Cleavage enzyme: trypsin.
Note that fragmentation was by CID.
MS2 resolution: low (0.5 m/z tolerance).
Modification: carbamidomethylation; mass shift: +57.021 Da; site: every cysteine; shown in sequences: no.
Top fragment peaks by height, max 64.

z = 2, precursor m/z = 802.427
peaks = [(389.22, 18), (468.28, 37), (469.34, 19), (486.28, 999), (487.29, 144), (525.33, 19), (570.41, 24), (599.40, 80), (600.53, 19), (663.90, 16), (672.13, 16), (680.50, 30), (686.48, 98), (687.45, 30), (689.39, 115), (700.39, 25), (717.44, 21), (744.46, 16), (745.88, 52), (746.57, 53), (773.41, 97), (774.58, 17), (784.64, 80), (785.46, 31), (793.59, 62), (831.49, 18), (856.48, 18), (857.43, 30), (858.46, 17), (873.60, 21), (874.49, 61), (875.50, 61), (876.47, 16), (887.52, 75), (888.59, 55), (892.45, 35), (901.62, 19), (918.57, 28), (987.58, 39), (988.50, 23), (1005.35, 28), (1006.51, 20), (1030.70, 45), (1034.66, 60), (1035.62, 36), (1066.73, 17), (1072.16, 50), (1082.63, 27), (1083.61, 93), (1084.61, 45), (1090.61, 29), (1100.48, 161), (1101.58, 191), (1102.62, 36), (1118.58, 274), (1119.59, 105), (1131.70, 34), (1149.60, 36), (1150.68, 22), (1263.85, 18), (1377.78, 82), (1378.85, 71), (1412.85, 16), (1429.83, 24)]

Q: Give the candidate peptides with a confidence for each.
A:
  IIGGNDFNSSIPTIR | 0.99

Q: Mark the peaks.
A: 486.28 [y4], 599.40 [y5 +I], 686.48 [y6 +S], 773.41 [y7 +S], 887.52 [y8 +N], 1034.66 [y9 +F], 1149.60 [y10 +D], 1377.78 [y13 +GGN], 745.88 [y14(2+) +I], 570.41 [b6], 717.44 [b7 +F], 831.49 [b8 +N], 918.57 [b9 +S], 1005.35 [b10 +S], 1118.58 [b11 +I], 1429.83 [b14 +PTI], 468.28 [y4-H2O], 1131.70 [y10-H2O], 700.39 [b7-NH3], 987.58 [b10-H2O], 1100.48 [b11-H2O], 1101.58 [b11-NH3], 1090.61 [a11], 689.39 [y13(2+) or a7], 793.59 [precursor-H2O(2+)], 487.29 [y4+i], 600.53 [y5+i], 687.45 [y6+i], 774.58 [y7+i], 1006.51 [b10+i], 1035.62 [y9+i], 1102.62 [b11-NH3+i], 1119.59 [b11+i], 1150.68 [y10+i], 1378.85 [y13+i]

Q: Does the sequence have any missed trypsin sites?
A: No missed cleavages.

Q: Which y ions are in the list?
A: y4, y5, y6, y7, y8, y9, y10, y13 and y14.